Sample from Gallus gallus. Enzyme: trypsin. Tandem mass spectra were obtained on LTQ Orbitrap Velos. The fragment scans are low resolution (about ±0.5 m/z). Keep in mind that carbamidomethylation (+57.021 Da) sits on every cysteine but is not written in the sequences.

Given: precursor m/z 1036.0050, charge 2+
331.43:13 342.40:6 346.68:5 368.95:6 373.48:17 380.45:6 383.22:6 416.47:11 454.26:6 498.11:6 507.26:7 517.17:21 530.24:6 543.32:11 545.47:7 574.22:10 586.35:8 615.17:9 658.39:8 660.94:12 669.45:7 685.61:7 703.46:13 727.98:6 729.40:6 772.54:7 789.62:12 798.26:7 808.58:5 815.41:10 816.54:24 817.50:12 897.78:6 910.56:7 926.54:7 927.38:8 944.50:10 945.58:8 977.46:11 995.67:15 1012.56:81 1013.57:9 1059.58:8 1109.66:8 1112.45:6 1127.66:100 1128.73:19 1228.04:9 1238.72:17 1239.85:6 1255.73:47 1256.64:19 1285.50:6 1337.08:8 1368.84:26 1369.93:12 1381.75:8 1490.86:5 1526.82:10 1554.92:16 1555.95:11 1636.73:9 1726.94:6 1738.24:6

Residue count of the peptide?
17 residues long.

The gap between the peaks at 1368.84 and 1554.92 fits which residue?
Subtraction gives 186.08, which matches the residue mass of tryptophan (W) (186.08).

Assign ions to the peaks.
1127.66,y10
1012.56,y9
1255.73,y11
1368.84,y12
816.54,b6
1256.64,y11 isotope
1128.73,y10 isotope
1238.72,y11-NH3
1554.92,y13
995.67,y9-NH3
331.43,b3
703.46,b5
817.50,b6 isotope
1369.93,y12 isotope
1555.95,y13 isotope
416.47,y4
944.50,b7
1526.82,b12
1013.57,y9 isotope
658.39,y6
927.38,b7-NH3
1109.66,y10-H2O
1059.58,b8
545.47,y5
926.54,b7-H2O
1239.85,y11-NH3 isotope
1726.94,b14

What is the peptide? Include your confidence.
* SGWWWLQDPEQLEAVAR - 99%

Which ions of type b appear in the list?
b3, b5, b6, b7, b8, b12 and b14.

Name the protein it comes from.
Bromodomain adjacent to zinc finger domain 2A (BAZ2A, A0A8V1A3T5), residues 1365 to 1381.

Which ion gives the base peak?
The ion y10 accounts for m/z 1127.66: the last 10 residues (DPEQLEAVAR), charge 1+.